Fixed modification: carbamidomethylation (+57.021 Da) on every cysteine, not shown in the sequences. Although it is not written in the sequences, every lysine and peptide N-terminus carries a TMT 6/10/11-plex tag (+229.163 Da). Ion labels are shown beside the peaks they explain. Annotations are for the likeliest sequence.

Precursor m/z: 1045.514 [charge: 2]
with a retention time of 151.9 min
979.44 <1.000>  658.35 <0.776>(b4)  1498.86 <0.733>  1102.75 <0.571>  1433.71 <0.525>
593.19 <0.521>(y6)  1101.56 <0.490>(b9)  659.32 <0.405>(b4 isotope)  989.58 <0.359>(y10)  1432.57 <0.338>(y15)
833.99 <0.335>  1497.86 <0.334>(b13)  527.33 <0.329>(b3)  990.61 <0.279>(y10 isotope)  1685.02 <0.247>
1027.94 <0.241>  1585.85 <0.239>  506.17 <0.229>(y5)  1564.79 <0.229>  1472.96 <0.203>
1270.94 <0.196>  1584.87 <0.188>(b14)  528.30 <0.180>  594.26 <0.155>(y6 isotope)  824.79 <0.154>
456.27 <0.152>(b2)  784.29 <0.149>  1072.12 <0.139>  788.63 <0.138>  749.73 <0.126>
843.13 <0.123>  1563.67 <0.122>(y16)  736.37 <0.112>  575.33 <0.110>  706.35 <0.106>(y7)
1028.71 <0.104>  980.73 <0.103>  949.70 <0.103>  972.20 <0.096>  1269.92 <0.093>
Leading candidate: LLAMPSDGSPADLSVGDTD
Conf.: 0.90
Mods: only the fixed ones
Molecular formula: C85[13C]4H145N20[15N]O34S
Theoretical neutral mass: 2089.0088 Da
Share of listed intensity explained: 43%
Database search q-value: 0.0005
Peptide ends: one end was not made by the enzyme
Order taken from the database: L1-L2, P5-S9, P10-D12, V15-D19

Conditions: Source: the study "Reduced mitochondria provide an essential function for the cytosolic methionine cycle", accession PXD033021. In terms of species, the sample is from Paratrimastix pyriformis. Sample conditions: material: cells; tmt channels: differential centrifugation subcellular fractions (LOPIT). Enzyme used for proteolysis: trypsin. For these measurements the instrument was Orbitrap Fusion and fragmentation was done by CID. Fragment m/z values are accurate only to about 0.5.